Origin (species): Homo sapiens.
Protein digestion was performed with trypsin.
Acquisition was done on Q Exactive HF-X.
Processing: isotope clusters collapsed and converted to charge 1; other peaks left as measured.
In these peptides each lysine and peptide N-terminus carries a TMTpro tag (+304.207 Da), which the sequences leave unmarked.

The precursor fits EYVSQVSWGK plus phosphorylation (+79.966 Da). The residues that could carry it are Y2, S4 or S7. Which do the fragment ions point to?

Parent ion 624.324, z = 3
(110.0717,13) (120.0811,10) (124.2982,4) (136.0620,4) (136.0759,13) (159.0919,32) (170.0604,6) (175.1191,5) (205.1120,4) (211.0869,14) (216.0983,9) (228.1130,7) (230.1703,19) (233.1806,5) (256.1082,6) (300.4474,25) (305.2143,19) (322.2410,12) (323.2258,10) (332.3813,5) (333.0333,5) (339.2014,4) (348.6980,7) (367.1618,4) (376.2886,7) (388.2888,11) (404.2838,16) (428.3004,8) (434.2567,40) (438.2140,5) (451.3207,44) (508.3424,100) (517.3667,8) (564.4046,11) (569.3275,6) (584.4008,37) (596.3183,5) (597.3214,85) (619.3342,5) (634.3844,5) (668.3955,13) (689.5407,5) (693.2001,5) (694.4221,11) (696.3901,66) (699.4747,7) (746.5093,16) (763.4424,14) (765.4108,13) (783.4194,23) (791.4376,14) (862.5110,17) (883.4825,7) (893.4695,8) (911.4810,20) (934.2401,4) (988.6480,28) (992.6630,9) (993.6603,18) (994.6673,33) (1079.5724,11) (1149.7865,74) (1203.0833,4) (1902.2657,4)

The peptide is EYVSQVS(ph)WGK, with the modification on S7. The modification must be on S7, not on S4, to fit b4 at 783.4194 and b5 at 911.4810. S7, not Y2, is consistent with b2 at 597.3214, b3 at 696.3901 and b4 at 783.4194.

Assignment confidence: almost certain
Fragment annotation:
451.3207 y1
508.3424 y2
694.4221 y3
434.2567 b1
597.3214 b2
696.3901 b3
783.4194 b4
911.4810 b5
339.2014 y3-17(2+)
763.4424 y4-98
862.5110 y5-98
765.4108 b4-18
893.4695 b5-18
1079.5724 b7-98
569.3275 a2
668.3955 a3
883.4825 a5
216.0983 internal-SQ
136.0759 imm Y
159.0919 imm W
305.2143 cleaved tag